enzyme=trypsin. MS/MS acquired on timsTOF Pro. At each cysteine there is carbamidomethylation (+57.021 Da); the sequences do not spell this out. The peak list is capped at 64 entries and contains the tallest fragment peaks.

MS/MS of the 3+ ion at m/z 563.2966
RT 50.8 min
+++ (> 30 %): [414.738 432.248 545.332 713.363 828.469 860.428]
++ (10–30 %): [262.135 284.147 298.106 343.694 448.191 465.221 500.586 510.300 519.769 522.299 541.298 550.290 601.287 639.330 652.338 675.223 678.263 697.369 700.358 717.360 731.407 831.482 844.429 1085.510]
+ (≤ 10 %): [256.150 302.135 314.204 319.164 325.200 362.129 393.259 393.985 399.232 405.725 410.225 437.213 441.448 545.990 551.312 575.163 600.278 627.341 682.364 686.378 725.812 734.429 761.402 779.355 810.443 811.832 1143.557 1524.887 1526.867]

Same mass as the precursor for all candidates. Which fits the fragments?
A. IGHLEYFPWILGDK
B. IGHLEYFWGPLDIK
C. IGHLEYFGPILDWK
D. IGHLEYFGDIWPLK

Which one? A, IGHLEYFPWILGDK.

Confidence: confident, 99%
Peak identities: y2 (262.135), y3-NH3 (302.135), y3 (319.164), y7-H2O^2 (405.725), y7^2 (414.738), y4 (432.248), GHLE internal (437.213), y5 (545.332), b5 (550.290), b6 (713.363), y6 (731.407), y7-H2O (810.443), y7 (828.469), b7 (860.428), b9 (1143.557)